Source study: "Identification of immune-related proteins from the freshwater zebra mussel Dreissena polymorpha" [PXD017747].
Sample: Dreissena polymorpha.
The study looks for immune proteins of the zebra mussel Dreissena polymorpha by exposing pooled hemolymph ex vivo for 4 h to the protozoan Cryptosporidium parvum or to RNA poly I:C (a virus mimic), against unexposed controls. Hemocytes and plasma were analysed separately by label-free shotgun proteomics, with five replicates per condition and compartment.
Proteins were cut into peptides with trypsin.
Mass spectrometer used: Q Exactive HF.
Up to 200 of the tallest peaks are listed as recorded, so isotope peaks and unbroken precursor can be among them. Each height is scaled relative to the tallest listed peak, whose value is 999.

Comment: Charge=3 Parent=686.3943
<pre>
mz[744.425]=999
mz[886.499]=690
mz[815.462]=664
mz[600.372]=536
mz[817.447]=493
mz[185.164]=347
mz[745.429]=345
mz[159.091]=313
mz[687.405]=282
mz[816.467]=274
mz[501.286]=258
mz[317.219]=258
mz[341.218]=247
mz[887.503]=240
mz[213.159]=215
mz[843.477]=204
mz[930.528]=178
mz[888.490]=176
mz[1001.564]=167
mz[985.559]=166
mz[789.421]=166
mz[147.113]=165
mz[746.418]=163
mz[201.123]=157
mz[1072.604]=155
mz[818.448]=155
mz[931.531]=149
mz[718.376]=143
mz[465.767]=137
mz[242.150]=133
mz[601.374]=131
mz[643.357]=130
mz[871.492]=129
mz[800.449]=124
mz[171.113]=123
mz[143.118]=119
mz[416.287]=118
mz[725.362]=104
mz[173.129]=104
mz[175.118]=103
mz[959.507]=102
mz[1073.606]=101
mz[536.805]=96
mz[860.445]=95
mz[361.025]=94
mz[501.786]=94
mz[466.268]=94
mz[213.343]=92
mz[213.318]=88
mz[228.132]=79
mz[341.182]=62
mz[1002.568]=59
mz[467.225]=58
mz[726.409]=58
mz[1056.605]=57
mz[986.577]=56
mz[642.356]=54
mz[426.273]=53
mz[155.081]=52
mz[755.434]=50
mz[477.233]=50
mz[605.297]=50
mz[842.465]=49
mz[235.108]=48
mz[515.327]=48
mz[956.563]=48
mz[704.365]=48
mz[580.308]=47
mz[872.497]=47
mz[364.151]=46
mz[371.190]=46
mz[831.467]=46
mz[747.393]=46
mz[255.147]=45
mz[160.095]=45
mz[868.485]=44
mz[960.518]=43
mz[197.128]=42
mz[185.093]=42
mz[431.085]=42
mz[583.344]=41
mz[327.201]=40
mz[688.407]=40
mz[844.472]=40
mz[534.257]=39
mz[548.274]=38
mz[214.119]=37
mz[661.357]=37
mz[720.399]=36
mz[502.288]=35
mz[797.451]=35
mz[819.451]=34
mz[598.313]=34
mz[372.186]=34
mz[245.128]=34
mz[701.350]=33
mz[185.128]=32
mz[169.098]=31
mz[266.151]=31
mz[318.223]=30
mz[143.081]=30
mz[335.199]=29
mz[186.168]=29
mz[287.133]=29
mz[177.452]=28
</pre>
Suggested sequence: LVQIEYALAAVAAGSPSVGIK (0.99)
Theoretical neutral mass: 2056.1568 Da | Matched intensity: 62% | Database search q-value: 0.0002 | Organism: Dreissena polymorpha | Observed mass: 2056.161 Da
Interpreted peaks: 143.08 internal AA | 143.12 internal AV-28 | 147.11 y1 | 171.11 internal AV | 185.09 internal SP | 185.13 internal AL | 185.16 a2 | 186.17 a2 iso1 | 213.16 b2 | 228.13 internal VQ | 235.11 internal YA | 242.15 internal QI | 287.13 internal AAGS | 317.22 y3 | 318.22 y3 iso1 | 327.20 internal ALAA | 335.20 y7-18^2 | 341.18 internal PSVG | 341.22 b3 | 364.15 internal EYA | 371.19 internal QIE | 416.29 y4 | 477.23 internal IEYA | 534.26 internal QIEY | 583.34 b5 | 600.37 y6 | 601.37 y6 iso1 | 726.41 y8-18 | 744.43 y8 | 745.43 y8 iso1 | 797.45 y9-18 | 815.46 y9 | 816.47 y9 iso1 | 817.45 b7 | 818.45 b7 iso1 | 819.45 b7 iso2 | 868.49 y10-18 | 886.50 y10 | 887.50 y10 iso1 | 930.53 b8 | 931.53 b8 iso1 | 985.56 y11 | 1001.56 b9 | 1002.57 b9 iso1 | 1056.61 y12 | 1072.60 b10 | 1073.61 b10 iso1